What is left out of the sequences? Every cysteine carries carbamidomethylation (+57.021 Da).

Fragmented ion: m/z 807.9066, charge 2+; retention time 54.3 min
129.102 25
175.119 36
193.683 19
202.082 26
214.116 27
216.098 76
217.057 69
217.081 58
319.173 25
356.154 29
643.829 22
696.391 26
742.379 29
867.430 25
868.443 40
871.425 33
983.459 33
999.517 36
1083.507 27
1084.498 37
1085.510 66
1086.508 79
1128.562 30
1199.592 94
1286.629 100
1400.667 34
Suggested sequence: SGALSAEKEFYSAVR - 99%
Modified residues: none
Monoisotopic mass: 1613.8049 Da
Error: -3.9 ppm
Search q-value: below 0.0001
Measured neutral mass: 1613.799 Da
Labelled peaks: 175.12 [y1], 216.10 [b3], 643.83 [y11++], 742.38 [y6], 871.43 [y7], 999.52 [y8], 1128.56 [y9], 1199.59 [y10], 1286.63 [y11]

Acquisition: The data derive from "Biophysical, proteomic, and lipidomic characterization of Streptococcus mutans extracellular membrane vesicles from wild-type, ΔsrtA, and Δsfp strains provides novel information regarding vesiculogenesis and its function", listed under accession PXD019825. Biological source: Streptococcus mutans serotype C. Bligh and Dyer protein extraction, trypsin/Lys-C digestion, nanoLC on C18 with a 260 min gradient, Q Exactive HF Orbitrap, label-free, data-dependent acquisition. Sample conditions: material: cytoplasmic membrane; medium: Terleckyj defined medium; genotype: srtA deletion. The enzyme used for digestion was trypsin. Instrument used: Q Exactive HF.